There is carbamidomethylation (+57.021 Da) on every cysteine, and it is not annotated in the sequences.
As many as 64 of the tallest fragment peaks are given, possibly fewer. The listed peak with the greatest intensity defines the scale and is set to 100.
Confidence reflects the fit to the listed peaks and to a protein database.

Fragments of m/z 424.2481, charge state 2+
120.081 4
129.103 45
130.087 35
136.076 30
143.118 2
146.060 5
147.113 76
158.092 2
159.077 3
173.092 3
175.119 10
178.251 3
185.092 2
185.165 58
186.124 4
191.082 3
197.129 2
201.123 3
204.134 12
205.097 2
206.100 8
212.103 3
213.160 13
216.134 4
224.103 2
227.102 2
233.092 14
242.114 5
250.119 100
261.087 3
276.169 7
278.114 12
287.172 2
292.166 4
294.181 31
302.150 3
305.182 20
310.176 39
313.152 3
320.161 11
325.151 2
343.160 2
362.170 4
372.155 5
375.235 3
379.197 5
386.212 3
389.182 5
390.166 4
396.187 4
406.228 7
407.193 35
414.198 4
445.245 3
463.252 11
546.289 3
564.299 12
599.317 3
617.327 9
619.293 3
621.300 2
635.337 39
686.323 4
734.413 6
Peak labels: 147.113: y1+, 204.134: y2+, 305.182: y3+, 406.228: y4+, 463.252: y5+, 564.299: y6+, 635.337: y7+, 213.160: b2+, 129.103: y1-H2O+, 130.087: y1-NH3+, 186.124: y2-H2O+, 287.172: y3-H2O+, 445.245: y5-H2O+, 546.289: y6-H2O+, 617.327: y7-H2O+, 185.165: a2+
Ranked matches:
1. LVATGTTGK: 99%
Modifications: none
Calculated monoisotopic mass: 846.4811 Da
Bonds covered: 7 of 8
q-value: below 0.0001
Measured neutral mass: 846.482 Da
Residues whose order the peaks leave open: L1-V2

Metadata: The sample is from Moorella thermoacetica ATCC 39073. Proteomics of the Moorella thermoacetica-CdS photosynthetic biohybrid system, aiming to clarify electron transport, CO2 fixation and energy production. Protein cleavage by trypsin. Which instrument and fragmentation? Orbitrap Fusion Lumos and HCD.